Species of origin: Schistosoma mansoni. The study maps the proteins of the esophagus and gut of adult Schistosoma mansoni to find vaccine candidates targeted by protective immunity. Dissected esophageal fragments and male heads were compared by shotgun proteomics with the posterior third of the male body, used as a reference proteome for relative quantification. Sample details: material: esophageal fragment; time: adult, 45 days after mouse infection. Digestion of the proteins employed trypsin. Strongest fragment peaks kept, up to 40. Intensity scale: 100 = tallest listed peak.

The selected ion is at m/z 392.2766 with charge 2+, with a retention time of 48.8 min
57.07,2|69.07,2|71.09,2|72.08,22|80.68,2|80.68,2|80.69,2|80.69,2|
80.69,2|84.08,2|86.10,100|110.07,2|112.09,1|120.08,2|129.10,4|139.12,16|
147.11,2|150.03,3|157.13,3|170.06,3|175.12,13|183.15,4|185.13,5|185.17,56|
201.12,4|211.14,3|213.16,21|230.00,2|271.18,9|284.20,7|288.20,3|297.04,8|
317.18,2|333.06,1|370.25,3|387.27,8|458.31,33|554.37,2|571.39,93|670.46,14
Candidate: IVLAVLR
Confidence: firm, 99%
Calculated mass: 782.5378 Da | Mass error: +1.1 ppm | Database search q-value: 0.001
Annotated peaks:
y1	175.12
y2	288.20
y3	387.27
y4	458.31
y5	571.39
y6	670.46
b2	213.16
y2-NH3	271.18
y3-NH3	370.25
y5-NH3	554.37
a2	185.17
int(LA-CO)	157.13
int(LA)	185.13
int(VLA)	284.20
imm. V	72.08
imm. L/I	86.10
imm. R-NH3	112.09